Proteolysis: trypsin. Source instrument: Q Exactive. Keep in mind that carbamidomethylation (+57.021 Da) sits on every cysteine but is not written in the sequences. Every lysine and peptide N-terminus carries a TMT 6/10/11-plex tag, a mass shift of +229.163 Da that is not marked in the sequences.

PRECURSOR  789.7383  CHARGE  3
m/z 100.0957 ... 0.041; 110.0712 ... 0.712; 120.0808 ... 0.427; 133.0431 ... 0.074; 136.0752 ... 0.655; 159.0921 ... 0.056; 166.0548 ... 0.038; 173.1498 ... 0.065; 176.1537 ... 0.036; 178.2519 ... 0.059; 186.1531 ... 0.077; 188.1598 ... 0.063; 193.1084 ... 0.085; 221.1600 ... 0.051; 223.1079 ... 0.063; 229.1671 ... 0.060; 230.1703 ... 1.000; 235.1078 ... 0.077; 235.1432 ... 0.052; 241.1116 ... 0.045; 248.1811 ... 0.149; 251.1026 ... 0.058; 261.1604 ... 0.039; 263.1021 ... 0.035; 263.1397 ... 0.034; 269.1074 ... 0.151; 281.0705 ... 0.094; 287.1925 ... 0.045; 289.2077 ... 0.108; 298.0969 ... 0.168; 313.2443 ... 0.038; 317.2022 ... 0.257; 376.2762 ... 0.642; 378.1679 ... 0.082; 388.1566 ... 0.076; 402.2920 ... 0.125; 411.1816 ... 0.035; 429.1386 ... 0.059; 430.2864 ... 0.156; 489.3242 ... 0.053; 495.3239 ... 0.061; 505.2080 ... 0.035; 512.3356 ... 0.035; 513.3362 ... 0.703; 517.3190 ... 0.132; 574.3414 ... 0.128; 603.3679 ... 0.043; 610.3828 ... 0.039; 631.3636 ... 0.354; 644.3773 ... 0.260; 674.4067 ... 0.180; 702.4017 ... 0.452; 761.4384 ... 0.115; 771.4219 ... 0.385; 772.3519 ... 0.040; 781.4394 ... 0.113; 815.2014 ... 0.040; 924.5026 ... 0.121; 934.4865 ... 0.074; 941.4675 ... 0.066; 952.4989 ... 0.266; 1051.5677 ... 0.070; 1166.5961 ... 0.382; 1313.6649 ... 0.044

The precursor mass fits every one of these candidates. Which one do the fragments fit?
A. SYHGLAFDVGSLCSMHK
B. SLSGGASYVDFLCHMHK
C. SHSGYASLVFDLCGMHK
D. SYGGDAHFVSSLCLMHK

Answer: B (SLSGGASYVDFLCHMHK). Matched b and y ions by option: 4 for A, 15 for B, 4 for C and 4 for D.

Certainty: confident, 99%
Fragment matches:
m/z 110.0712: imm H
m/z 120.0808: imm F
m/z 133.0431: imm C(cam)
m/z 136.0752: imm Y
m/z 223.1079: internal SY-CO
m/z 230.1703: intact tag
m/z 235.1078: internal DF-CO
m/z 235.1432: internal YV-CO
m/z 241.1116: internal HM-CO
m/z 251.1026: internal SY
m/z 261.1604: internal FL
m/z 263.1021: internal DF
m/z 263.1397: internal YV
m/z 269.1074: internal HM
m/z 289.2077: a1
m/z 298.0969: internal CH
m/z 317.2022: b1
m/z 376.2762: y1
m/z 378.1679: internal YVD
m/z 402.2920: a2
m/z 411.1816: internal LCH
m/z 429.1386: internal CHM
m/z 430.2864: b2
m/z 489.3242: a3
m/z 495.3239: y2-H2O
m/z 513.3362: y2
m/z 517.3190: b3
m/z 574.3414: b4
m/z 603.3679: a5
m/z 631.3636: b5
m/z 644.3773: y3
m/z 674.4067: a6
m/z 702.4017: b6
m/z 771.4219: b7-H2O
m/z 781.4394: y4
m/z 924.5026: a8
m/z 934.4865: b8-H2O
m/z 941.4675: y5
m/z 952.4989: b8
m/z 1051.5677: b9
m/z 1166.5961: b10
m/z 1313.6649: b11